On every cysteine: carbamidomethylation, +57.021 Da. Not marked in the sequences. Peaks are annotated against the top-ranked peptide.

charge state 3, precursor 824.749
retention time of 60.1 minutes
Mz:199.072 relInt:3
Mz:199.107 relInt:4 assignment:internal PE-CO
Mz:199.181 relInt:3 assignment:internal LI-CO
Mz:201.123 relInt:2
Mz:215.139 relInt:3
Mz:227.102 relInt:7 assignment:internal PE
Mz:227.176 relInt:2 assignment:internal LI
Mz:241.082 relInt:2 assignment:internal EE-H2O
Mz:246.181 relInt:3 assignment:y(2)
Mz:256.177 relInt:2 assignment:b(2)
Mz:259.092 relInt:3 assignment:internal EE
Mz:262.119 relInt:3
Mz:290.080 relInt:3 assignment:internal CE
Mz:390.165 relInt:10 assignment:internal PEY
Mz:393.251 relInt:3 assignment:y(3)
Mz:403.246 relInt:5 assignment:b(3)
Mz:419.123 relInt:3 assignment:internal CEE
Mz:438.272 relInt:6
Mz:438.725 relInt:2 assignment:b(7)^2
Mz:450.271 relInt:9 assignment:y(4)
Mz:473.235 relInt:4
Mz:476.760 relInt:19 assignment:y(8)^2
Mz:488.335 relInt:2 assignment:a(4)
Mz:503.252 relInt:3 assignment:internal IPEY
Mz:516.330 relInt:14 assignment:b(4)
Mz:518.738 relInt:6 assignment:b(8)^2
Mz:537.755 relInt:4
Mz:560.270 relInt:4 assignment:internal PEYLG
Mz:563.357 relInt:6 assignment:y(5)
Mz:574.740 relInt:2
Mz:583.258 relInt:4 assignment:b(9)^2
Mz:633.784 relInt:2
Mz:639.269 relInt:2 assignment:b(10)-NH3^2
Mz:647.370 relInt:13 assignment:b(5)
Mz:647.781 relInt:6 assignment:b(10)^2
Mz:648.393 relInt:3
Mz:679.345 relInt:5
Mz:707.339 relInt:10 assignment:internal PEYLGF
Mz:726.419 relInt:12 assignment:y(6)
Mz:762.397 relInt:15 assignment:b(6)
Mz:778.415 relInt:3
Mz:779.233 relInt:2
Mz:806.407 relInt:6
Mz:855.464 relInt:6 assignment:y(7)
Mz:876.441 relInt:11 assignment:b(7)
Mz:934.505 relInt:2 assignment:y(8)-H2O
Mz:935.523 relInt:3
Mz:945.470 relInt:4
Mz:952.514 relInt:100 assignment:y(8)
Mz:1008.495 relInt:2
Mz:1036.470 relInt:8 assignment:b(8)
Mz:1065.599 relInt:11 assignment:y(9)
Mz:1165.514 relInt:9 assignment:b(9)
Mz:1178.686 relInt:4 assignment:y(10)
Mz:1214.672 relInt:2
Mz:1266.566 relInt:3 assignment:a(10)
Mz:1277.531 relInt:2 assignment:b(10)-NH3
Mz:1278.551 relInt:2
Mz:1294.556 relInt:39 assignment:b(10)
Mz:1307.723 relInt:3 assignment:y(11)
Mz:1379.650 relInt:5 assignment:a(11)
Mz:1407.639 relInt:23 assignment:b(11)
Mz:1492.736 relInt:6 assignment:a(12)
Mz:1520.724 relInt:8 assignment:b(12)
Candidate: RVFIMDNCEELIPEYLGFVK
ID confidence: 99%
Not ruled out: none
Elemental formula: C113H174N26O32S2 | Share of listed intensity explained: 87% | Bonds covered: 17 of 19 | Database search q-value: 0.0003 | Neutral mass: 2471.225 Da | Order taken from the database: R1-V2, V19-K20

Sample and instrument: Proteolysis was carried out with trypsin. Instrument = Q Exactive HF.